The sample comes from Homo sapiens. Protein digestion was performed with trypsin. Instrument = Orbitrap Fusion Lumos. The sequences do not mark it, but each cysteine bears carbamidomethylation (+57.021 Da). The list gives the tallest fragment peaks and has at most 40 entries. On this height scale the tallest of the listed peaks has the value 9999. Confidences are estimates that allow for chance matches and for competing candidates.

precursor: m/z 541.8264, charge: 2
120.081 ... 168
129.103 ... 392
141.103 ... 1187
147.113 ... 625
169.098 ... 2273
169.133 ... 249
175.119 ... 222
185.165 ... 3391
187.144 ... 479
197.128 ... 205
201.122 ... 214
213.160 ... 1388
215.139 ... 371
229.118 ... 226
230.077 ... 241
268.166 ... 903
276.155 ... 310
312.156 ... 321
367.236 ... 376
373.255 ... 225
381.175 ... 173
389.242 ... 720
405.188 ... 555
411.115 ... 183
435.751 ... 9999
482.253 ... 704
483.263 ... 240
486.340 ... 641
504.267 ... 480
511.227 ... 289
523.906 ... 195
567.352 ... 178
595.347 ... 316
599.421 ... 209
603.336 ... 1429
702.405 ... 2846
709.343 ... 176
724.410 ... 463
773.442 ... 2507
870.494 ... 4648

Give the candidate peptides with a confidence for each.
{"VLPAVVDIEK": "99%"}

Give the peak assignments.
y1-H2O 129.103, PA-CO internal 141.103, y1 147.113, PA internal 169.098, a2 185.165, DI-CO internal 201.122, b2 213.160, DI internal 229.118, PAV internal 268.166, y2 276.155, PAVV internal 367.236, y3 389.242, y8^2 435.751, y4 504.267, PAVVDI internal 595.347, y5 603.336, y6 702.405, y7 773.442, y8 870.494